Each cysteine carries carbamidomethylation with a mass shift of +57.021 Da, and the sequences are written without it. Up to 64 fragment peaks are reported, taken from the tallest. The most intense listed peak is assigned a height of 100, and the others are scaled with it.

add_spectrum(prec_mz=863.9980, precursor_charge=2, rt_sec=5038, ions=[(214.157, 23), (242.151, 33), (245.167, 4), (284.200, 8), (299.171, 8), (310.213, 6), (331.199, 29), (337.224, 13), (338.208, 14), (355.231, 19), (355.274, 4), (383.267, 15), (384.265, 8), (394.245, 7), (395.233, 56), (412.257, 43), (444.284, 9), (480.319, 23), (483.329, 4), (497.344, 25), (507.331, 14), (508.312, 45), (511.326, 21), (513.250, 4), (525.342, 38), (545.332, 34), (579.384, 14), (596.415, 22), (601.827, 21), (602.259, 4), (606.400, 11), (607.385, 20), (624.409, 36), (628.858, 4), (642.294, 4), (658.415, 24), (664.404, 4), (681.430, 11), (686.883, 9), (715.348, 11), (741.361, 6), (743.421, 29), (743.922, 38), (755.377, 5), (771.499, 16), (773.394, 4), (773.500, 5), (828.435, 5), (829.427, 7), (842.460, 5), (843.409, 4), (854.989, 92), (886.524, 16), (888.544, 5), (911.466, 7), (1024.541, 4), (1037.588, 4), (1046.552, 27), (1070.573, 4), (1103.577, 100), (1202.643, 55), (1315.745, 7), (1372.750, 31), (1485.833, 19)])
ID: QILGLVGCDLLTISPK (very high, 99%)
Mods: only the fixed ones
Theoretical neutral mass: 1725.9699 Da
Precursor mass error: +6.7 ppm
Intensity explained: 85%
Bond coverage: 12 of 15
Observed mass: 1725.981 Da
Peak labels:
ion	m/z
y3	331.199
y4	444.284
y5	545.332
y6	658.415
y7	771.499
y8	886.524
y9	1046.552
y10	1103.577
y11	1202.643
y11(2+)	601.827
y12	1315.745
y13	1372.750
y13(2+)	686.883
y14	1485.833
y14(2+)	743.421
b2	242.151
b3	355.231
b4	412.257
b5	525.342
b6	624.409
b7	681.430
b3-H2O	337.224
b3-NH3	338.208
b4-H2O	394.245
b4-NH3	395.233
b5-H2O	507.331
b5-NH3	508.312
b6-H2O	606.400
b6-NH3	607.385
b7-NH3	664.404
a2	214.157
a5	497.344
a6	596.415
parent-H2O(2+)	854.989
internal ILG	284.200
internal LGLV	383.267
y14(2+) iso1	743.922

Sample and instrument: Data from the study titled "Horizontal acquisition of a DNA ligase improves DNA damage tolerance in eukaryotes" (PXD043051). Biological source: Adineta vaga. Enzyme used for proteolysis: trypsin. Measured on timsTOF Pro.